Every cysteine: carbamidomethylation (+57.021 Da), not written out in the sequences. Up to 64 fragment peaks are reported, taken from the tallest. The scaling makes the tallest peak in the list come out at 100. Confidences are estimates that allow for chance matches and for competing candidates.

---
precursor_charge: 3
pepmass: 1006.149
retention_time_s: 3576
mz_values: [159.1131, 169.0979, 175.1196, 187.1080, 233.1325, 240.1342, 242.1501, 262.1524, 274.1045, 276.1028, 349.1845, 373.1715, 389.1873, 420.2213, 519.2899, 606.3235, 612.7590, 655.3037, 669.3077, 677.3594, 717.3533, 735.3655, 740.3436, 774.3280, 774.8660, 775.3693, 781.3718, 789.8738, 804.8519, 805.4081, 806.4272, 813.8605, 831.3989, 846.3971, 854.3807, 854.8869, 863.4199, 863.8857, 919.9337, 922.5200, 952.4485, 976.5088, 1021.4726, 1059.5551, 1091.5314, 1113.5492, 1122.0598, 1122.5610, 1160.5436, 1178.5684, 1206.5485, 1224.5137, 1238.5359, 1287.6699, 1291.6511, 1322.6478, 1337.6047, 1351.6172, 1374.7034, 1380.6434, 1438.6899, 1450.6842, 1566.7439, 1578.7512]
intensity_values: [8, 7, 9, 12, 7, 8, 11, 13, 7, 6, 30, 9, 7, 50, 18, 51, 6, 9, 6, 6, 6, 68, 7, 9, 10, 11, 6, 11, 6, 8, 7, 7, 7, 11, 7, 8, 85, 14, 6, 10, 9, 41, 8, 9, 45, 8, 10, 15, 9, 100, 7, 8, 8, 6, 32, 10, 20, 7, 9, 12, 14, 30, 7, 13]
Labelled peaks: y_1 at 175.1196; y_2 at 262.1524; y_3 at 349.1845; y_4 at 420.2213; y_5 at 519.2899; y_6 at 606.3235; y_7 at 735.3655; y_8 at 863.4199; y_9 at 976.5088; y_10 at 1091.5314; y_11 at 1178.5684; y_12 at 1291.6511; y_13 at 1438.6899; y_14 at 1566.7439; y_20^2+ at 1122.0598; y_24^2+ at 1322.6478; b_2 at 187.1080; b_4 at 373.1715; b_8 at 774.3280; b_12 at 1224.5137; b_12^2+ at 612.7590; b_13 at 1337.6047; b_13^2+ at 669.3077; b_14 at 1450.6842; b_15 at 1578.7512; b_15^2+ at 789.8738; b_17^2+ at 919.9337; y_7-H2O at 717.3533; y_8-NH3 at 846.3971; y_11-H2O at 1160.5436; y_14-H2O^2+ at 774.8660; y_14-NH3^2+ at 775.3693; y_20-NH3^2+ at 1113.5492; b_2-H2O at 169.0979; b_3-H2O at 240.1342; b_15-NH3^2+ at 781.3718; b_16-H2O^2+ at 854.3807; b_16-NH3^2+ at 854.8869; a_2 at 159.1131; internal-LQ at 242.1501; internal-SAD at 274.1045; internal-QM[+15.9949] at 276.1028; internal-LQM[+15.9949] at 389.1873; internal-PTHDIL at 677.3594; y_20^2+ 13C at 1122.5610
Best match: VSADGSQEPTHDILQM[+15.9949]LSDLQESVASSR
How sure: 99%
Chemical formula: C123H202N36O50S
Calculated monoisotopic mass: 3015.4091 Da
Intensity explained: 85%
Cleavages seen: 19 of 27
From protein: Armadillo repeat-containing protein 6 (ARMC6, Q6NXE6)
Protein's organism: Homo sapiens
Neutral mass: 3015.425 Da
Order taken from the database: V1-S2, A3-D4, G5-E8, P9-D12

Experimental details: The sample was taken from Homo sapiens. The proteins underwent trypsin digestion. Peptide fragmentation: HCD.